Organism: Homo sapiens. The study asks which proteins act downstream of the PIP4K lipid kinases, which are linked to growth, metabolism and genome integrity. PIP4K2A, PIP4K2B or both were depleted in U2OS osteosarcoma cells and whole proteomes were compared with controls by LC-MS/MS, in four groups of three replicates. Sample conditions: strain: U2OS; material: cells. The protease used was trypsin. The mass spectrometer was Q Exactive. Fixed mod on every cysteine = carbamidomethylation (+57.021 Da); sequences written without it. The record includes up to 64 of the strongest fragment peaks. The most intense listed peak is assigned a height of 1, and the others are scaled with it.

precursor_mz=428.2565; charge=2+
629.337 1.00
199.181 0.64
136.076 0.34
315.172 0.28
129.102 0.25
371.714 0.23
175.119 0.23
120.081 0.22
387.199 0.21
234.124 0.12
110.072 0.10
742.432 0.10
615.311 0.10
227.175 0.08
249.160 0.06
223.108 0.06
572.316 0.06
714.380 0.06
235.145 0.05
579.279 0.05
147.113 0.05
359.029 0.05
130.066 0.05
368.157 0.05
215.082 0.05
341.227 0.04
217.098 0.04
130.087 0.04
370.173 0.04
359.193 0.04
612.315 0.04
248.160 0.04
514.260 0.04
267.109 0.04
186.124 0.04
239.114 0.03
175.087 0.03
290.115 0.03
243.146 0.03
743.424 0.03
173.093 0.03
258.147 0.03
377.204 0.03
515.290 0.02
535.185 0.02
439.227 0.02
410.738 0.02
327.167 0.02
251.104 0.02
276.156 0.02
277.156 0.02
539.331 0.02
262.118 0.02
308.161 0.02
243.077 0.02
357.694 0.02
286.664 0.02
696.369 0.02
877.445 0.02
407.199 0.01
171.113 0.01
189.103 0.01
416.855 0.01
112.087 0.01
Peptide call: LIGGKPDR (99%)
Modified residues: none
Calculated mass: 854.4974 Da
Precursor mass error: +1.2 ppm
Species: Homo sapiens
Measured neutral mass: 854.498 Da
Residues the ladder does not order: P6-D7
Ions assigned:
y1 +R 175.119
y3 +PD 387.199
y4 +K 515.290
y4^2 258.147
y5 +G 572.316
y5^2 286.664
y6 +G 629.337
y6^2 315.172
y7^2 +I 371.714
b2 +LI 227.175
y3-NH3 370.173
y6-NH3 612.315
a2 199.181
internal IG 171.113
internal GK 186.124
internal GGK 243.146
immonium R-NH3 112.087